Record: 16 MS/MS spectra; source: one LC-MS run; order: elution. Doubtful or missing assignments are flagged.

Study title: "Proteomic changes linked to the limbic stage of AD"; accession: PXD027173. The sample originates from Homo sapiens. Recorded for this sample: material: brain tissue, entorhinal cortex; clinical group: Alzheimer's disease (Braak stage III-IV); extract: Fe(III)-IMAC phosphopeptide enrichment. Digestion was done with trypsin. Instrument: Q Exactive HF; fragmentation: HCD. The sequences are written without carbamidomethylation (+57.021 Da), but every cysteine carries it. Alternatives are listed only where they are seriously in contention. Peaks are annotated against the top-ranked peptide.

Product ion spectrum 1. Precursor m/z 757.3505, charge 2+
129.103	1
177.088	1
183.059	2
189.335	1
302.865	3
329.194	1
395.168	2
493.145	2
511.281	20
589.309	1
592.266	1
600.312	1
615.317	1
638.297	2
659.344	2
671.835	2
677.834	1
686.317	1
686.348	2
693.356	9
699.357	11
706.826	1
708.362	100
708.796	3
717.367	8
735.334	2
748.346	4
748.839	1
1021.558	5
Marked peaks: 329.19 y3 +PGR, 600.31 y6 +PSS, 1021.56 y10, 511.28 y10²⁺, 638.30 y12²⁺ +SS[Phospho], 706.83 y13²⁺ +H, 493.15 b4, 589.31 y12-H3PO4²⁺, 395.17 b4-H3PO4, 708.36 p-H3PO4²⁺, 748.35 p-H2O²⁺, 748.84 p-NH3²⁺
Plausible peptides: {"THSS[Phospho]PPRAPSSPGR": 0.85, "THS[Phospho]SPPRAPSSPGR": 0.05}

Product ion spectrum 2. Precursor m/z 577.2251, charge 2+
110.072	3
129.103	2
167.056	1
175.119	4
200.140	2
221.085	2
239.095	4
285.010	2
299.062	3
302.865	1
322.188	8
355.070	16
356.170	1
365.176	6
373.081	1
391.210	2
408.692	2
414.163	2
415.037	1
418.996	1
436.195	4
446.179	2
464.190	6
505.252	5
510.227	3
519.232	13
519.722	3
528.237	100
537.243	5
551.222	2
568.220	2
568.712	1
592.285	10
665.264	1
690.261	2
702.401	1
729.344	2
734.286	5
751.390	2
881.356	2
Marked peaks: 175.12 y1 +R, 322.19 y2 +F, 690.26 y5 +SNS[Phospho], 414.16 y6²⁺ +H, 464.19 b5, 551.22 b6 +S, 665.26 b7 +N, 391.21 y3-H3PO4, 505.25 y4-H3PO4, 592.29 y5-H3PO4, 729.34 y6-H3PO4, 365.18 y6-H3PO4²⁺, 408.69 y7-H3PO4²⁺, 446.18 b5-H2O, 734.29 b8-H3PO4, 881.36 b9-H3PO4, 436.20 a5, 528.24 p-H3PO4²⁺, 568.22 p-H2O²⁺, 568.71 p-NH3²⁺, 110.07 imm. H
Plausible peptides: {"[Gln->pyro-Glu]-QAGSHSNS[Phospho]FR": 0.99}

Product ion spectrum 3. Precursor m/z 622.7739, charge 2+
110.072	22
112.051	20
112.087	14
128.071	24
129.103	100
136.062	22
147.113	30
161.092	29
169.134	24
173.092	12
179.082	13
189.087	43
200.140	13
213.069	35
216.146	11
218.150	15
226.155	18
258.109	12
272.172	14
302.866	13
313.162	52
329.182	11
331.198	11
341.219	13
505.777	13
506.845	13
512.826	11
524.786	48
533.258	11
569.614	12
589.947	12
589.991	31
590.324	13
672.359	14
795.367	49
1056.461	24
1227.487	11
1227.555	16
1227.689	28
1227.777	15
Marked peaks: 147.11 y1 +K, 331.20 y3 +PS, 795.37 y7, 1056.46 y10 +SSS, 189.09 b2 +TS, 129.10 y1-H2O, 258.11 b3-H2O, 161.09 a2
Plausible peptides: {"TSSSSPLSS[Phospho]PSK": 0.70, "TSSSSPLS[Phospho]SPSK": 0.20, "other": 0.10}

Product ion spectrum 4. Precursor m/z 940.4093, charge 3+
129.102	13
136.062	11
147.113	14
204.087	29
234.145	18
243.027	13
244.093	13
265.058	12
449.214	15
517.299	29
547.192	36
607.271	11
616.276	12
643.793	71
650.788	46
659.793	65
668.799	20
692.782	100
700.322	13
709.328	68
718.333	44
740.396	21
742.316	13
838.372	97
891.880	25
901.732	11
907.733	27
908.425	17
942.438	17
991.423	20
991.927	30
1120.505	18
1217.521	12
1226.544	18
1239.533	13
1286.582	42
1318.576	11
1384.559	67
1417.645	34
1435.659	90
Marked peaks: 147.11 y1 +K, 234.15 y2 +S, 517.30 y5 +PSV, 838.37 y8 +PGS[Phospho], 1120.51 y11 +PGQ, 1384.56 y13 +PS[Phospho], 692.78 y13²⁺, 742.32 y14²⁺ +V, 668.80 b15²⁺, 1435.66 b16 +V, 718.33 b16²⁺, 991.42 b21²⁺, 129.10 y1-H2O, 740.40 y8-H3PO4, 1286.58 y13-H3PO4, 643.79 y13-H3PO4²⁺, 616.28 b14-H2O²⁺, 1318.58 b15-H2O, 659.79 b15-H2O²⁺, 1417.65 b16-H2O, 709.33 b16-H2O²⁺, 942.44 b21-H3PO4²⁺, 265.06 internal PS[Phospho], 547.19 internal PS[Phospho]PGQ, 991.93 b21²⁺ M+1
Plausible peptides: {"GSHVHSGPTSAGSSSVPS[Phospho]PGQPGS[Phospho]PSVSK": 0.90}

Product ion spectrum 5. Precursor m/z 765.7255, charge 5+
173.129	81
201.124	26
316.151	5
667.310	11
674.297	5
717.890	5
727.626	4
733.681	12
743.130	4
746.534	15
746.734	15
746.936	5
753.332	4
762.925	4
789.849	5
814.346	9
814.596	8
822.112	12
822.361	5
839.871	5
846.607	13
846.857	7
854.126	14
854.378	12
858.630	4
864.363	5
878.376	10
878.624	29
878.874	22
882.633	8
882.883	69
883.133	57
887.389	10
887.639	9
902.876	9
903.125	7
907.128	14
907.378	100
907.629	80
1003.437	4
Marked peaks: 667.31 y12²⁺, 753.33 y14²⁺ +GD, 201.12 b2 +SL, 316.15 b3 +D, 864.36 b16²⁺, 878.87 y17-H2O²⁺, 173.13 a2
Plausible peptides: {"SLDGAEFS[Phospho]RPASVSENHDAGPDGDKRDEDGESGGQR": 0.20, "SLDGAEFSRPAS[Phospho]VSENHDAGPDGDKRDEDGESGGQR": 0.15, "SLDGAEFSRPASVS[Phospho]ENHDAGPDGDKRDEDGESGGQR": 0.10, "SLDGAEFSRPASVSENHDAGPDGDKRDEDGES[Phospho]GGQR": 0.10, "other": 0.45}

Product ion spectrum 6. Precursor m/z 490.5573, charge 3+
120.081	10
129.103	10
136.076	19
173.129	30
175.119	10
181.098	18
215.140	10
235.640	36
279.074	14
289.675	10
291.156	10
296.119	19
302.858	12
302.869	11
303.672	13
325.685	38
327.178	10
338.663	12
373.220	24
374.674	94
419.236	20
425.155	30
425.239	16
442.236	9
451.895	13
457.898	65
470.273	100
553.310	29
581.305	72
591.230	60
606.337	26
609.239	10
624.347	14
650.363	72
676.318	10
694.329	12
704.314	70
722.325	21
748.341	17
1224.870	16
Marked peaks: 175.12 y1 +R, 373.22 y3 +PT, 470.27 y4 +P, 235.64 y4²⁺, 748.34 y6 +PT[Phospho], 374.67 y6²⁺, 425.16 b3 +SRT[Phospho], 609.24 b5 +PS, 722.33 b6 +L, 553.31 y5-H3PO4, 650.36 y6-H3PO4, 325.69 y6-H3PO4²⁺, 327.18 b3-H3PO4, 591.23 b5-H2O, 296.12 b5-H2O²⁺, 624.35 b6-H3PO4, 704.31 b6-H2O, 694.33 a6, 457.90 p-H3PO4³⁺, 279.07 internal T[Phospho]P
Plausible peptides: {"SRT[Phospho]PSLPT[Phospho]PPTR": 0.50, "S[Phospho]RTPSLPT[Phospho]PPTR": 0.45}

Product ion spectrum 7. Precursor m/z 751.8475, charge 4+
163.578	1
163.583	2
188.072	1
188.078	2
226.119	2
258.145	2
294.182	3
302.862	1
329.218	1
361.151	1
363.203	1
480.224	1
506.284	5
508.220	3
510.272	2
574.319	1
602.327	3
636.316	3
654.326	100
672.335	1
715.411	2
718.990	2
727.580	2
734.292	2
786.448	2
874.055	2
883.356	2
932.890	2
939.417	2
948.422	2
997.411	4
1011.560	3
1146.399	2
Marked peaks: 602.33 y5, 715.41 y6 +L, 786.45 y7 +A, 1011.56 y9 +PQ, 506.28 y9²⁺, 883.36 b16²⁺, 932.89 b17²⁺ +V, 997.41 b18²⁺ +E, 948.42 b18-H3PO4²⁺
Plausible peptides: {"TGGSS[Phospho]PEALHRPYGCDVEPQALNEAIR": 0.40, "TGGS[Phospho]SPEALHRPYGCDVEPQALNEAIR": 0.10, "other": 0.50}

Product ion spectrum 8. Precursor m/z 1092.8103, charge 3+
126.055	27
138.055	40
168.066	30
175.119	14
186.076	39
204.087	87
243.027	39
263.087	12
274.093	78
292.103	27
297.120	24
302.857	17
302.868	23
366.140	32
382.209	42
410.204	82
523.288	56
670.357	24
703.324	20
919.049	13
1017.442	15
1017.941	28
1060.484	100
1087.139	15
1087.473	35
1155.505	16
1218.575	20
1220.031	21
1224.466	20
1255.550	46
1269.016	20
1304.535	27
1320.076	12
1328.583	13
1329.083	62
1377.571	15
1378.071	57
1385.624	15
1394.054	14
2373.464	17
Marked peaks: 175.12 y1 +R, 1017.44 y18²⁺, 1377.57 y24²⁺, 297.12 b3 +[Gln->pyro-Glu]-QNA, 410.20 b4 +L, 523.29 b5 +L, 670.36 b6 +F, 1328.58 y24-H3PO4²⁺, 382.21 a4, 1087.14 p-NH3³⁺, 1017.94 y18²⁺ M+1, 1087.47 p-NH3³⁺ M+1
Plausible peptides: {"[Gln->pyro-Glu]-QNALLFAEEEDGEAGAEDKRSQEET[Phospho]PGHR": 0.40, "[Gln->pyro-Glu]-QNALLFAEEEDGEAGAEDKRS[Phospho]QEETPGHR": 0.20, "other": 0.40}

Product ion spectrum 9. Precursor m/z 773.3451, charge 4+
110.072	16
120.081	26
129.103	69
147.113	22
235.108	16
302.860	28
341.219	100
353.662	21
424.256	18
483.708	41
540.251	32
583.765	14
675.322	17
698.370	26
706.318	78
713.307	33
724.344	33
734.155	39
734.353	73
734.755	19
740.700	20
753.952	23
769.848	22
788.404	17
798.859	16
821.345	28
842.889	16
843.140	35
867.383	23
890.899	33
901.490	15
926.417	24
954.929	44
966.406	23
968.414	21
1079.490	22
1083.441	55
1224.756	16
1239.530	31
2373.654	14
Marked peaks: 147.11 y1 +K, 341.22 y3 +PP, 706.32 y6 +PST[Phospho], 353.66 y6²⁺, 821.35 y7 +D, 968.41 y8 +F, 1083.44 y9 +D, 1239.53 y11 +GV, 966.41 b9, 483.71 b9²⁺, 1079.49 b10 +L, 540.25 b10²⁺, 583.77 b11²⁺ +S, 713.31 b14²⁺ +SGD, 769.85 b15²⁺ +L, 890.90 b18²⁺ +GGQ, 926.42 b19²⁺ +A, 954.93 b20²⁺ +G, 129.10 y1-H2O, 424.26 y4-H3PO4, 110.07 imm. H, 120.08 imm. F
Plausible peptides: {"GSHHPDYTALSSGDLGGQAGVDFDPST[Phospho]PPK": 0.95, "GSHHPDYTALSSGDLGGQAGVDFDPS[Phospho]TPPK": 0.05}

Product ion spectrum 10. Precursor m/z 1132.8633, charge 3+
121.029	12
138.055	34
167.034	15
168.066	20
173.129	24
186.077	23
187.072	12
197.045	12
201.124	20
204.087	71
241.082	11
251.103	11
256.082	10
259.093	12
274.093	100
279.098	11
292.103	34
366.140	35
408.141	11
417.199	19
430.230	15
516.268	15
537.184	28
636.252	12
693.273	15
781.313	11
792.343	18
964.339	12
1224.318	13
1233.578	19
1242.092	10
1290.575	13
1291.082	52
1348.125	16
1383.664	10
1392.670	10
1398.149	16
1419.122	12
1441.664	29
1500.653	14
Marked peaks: 430.23 y4, 781.31 y7 +PSS[Phospho], 1290.58 y25²⁺, 201.12 b2 +TV, 417.20 b4 +TD, 516.27 b5 +V, 173.13 a2
Plausible peptides: {"TVTDVSTIDGNAAELVSGRPVSDTTEPSS[Phospho]PEGK": 0.45, "TVTDVSTIDGNAAELVSGRPVSDTTEPS[Phospho]SPEGK": 0.15, "other": 0.40}

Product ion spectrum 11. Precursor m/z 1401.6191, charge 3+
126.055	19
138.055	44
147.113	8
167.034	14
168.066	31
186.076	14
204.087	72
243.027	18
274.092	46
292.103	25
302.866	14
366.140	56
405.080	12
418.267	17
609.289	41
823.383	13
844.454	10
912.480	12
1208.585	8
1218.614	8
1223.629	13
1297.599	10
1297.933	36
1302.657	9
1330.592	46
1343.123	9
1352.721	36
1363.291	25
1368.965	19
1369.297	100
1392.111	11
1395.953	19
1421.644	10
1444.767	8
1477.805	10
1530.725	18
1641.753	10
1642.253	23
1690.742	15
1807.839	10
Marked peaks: 147.11 y1 +K, 418.27 y4 +GTI, 1690.74 y30²⁺, 823.38 b8, 1421.64 b13, 1641.75 y30-H3PO4²⁺, 1368.97 p-H3PO4³⁺, 1395.95 p-NH3³⁺, 1642.25 y30-H3PO4²⁺ M+1
Plausible peptides: {"DVPLGPEDPKEEDGSFDYSDEDNKPLQGSQTS[Phospho]LDGTIK": 0.15, "DVPLGPEDPKEEDGS[Phospho]FDYSDEDNKPLQGSQTSLDGTIK": 0.10, "DVPLGPEDPKEEDGSFDYS[Phospho]DEDNKPLQGSQTSLDGTIK": 0.10, "DVPLGPEDPKEEDGSFDY[Phospho]SDEDNKPLQGSQTSLDGTIK": 0.05, "other": 0.60}

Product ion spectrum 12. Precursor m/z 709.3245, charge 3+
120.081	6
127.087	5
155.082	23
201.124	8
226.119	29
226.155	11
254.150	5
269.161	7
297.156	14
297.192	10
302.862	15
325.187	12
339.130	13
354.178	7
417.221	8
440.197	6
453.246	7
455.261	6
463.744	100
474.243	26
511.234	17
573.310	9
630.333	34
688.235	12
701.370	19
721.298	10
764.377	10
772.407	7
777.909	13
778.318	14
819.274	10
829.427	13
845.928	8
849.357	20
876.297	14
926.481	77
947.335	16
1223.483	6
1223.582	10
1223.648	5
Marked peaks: 417.22 y5, 474.24 y6 +G, 573.31 y7 +V, 630.33 y8 +G, 701.37 y9 +A, 772.41 y10 +A, 829.43 y11 +G, 926.48 y12 +P, 463.74 y12²⁺, 688.24 b7, 819.27 b8 +M, 876.30 b9 +G, 947.34 b10 +A, 339.13 b4-H3PO4, 721.30 b8-H3PO4, 778.32 b9-H3PO4, 849.36 b10-H3PO4, 127.09 internal PG-CO, 155.08 internal PG, 226.12 internal GAP, 254.15 internal PGV, 297.16 internal PGAA, 325.19 internal APGV, 354.18 internal PGAAG, 440.20 internal PPGMG, 453.25 internal PGAAGV, 511.23 internal PPGMGA
Plausible peptides: {"[Gln->pyro-Glu]-QSGT[Phospho]PPGMGAPGVPGAAGVGGAGGR": 0.75, "[Gln->pyro-Glu]-QS[Phospho]GTPPGMGAPGVPGAAGVGGAGGR": 0.20}

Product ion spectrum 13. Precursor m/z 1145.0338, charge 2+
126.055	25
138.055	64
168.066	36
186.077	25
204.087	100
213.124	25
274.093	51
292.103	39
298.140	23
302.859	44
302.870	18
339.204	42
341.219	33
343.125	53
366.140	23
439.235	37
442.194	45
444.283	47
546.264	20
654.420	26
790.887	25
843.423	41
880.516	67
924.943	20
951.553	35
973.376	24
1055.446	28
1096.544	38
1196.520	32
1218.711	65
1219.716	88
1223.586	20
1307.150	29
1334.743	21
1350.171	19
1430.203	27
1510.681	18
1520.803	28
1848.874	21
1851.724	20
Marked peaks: 444.28 y4, 654.42 y6 +PL, 880.52 y8 +PE, 951.55 y9 +A, 1218.71 y12 +PGL, 343.13 b4-H2O, 973.38 b10-H3PO4, 298.14 internal APE, 339.20 internal PGLA, 1219.72 y12 M+1
Plausible peptides: {"GSSEES[Phospho]LGEDPGLAPEPLPTVK": 0.35, "GSS[Phospho]EESLGEDPGLAPEPLPTVK": 0.15, "GS[Phospho]SEESLGEDPGLAPEPLPTVK": 0.10, "other": 0.40}

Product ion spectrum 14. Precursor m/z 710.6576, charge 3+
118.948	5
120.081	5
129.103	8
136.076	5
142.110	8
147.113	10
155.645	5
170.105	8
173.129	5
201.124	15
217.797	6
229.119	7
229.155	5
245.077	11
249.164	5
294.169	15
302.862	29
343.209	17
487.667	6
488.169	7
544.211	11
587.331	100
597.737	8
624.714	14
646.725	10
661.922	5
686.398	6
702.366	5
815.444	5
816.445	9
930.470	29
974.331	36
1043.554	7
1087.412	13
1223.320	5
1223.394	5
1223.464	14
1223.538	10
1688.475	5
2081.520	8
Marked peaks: 343.21 y3 +PAR, 587.33 y5 +PF, 294.17 y5²⁺, 686.40 y6 +V, 815.44 y7 +E, 930.47 y8 +D, 1043.55 y9 +L, 974.33 b9, 487.67 b9²⁺, 1087.41 b10 +I, 544.21 b10²⁺, 201.12 internal LD-CO, 229.12 internal LD, 245.08 internal DE, 120.08 imm. F, 488.17 b9²⁺ M+1
Plausible peptides: {"KGSM[Oxidation]S[Phospho]DSANILDEVPFPAR": 0.30, "KGSM[Oxidation]SDS[Phospho]ANILDEVPFPAR": 0.30, "KGS[Phospho]M[Oxidation]SDSANILDEVPFPAR": 0.30}

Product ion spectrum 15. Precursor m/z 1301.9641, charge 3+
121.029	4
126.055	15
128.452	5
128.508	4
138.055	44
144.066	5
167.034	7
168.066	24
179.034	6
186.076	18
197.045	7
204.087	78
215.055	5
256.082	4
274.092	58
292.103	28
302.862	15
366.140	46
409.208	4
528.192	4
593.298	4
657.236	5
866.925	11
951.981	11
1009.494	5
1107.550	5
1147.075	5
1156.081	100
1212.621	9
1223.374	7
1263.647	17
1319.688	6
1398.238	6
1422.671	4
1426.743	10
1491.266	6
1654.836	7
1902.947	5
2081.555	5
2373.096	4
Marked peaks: 409.21 y8²⁺, 1422.67 y14, 866.93 y17²⁺ +PGR, 1902.95 y19 +GL, 951.98 y19²⁺, 1009.49 y20²⁺ +D, 1107.55 y22²⁺ +PV, 1156.08 y23²⁺ +P, 1212.62 y24²⁺ +L, 1319.69 y26²⁺ +LT, 1147.08 y23-H2O²⁺
Plausible peptides: {"SIQTS[Phospho]PTEEGGVLTLPPVDGLPGRPPCPPGAESGPQTK": 0.30, "S[Phospho]IQTSPTEEGGVLTLPPVDGLPGRPPCPPGAESGPQTK": 0.20, "SIQT[Phospho]SPTEEGGVLTLPPVDGLPGRPPCPPGAESGPQTK": 0.05, "other": 0.45}

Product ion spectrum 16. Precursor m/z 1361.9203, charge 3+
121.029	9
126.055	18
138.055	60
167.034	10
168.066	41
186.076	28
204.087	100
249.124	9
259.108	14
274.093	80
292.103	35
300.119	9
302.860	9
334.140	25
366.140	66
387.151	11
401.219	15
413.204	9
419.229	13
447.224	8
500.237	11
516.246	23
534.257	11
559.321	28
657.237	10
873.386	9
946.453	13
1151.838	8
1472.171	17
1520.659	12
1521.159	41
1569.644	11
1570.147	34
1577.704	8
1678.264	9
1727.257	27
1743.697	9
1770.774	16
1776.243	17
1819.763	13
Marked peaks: 559.32 y5, 873.39 y7 +FS[Phospho], 1569.64 y27²⁺, 334.14 b3 +EFG, 447.22 b4 +I, 534.26 b5 +S, 946.45 b9, 1520.66 y27-H3PO4²⁺, 259.11 b2-H2O, 516.25 b5-H2O, 249.12 a2, 419.23 a4, 1521.16 y27-H3PO4²⁺ M+1, 1570.15 y27²⁺ M+1
Plausible peptides: {"EFGISPSDIPFSQGSGSRPDLS[Phospho]PSYEYDDFS[Phospho]PSVTR": 0.25, "EFGISPSDIPFS[Phospho]QGSGSRPDLSPSYEYDDFS[Phospho]PSVTR": 0.05, "EFGISPSDIPFSQGSGSRPDLSPS[Phospho]YEYDDFS[Phospho]PSVTR": 0.05, "EFGISPSDIPFSQGSGSRPDLSPSYEY[Phospho]DDFS[Phospho]PSVTR": 0.05, "other": 0.60}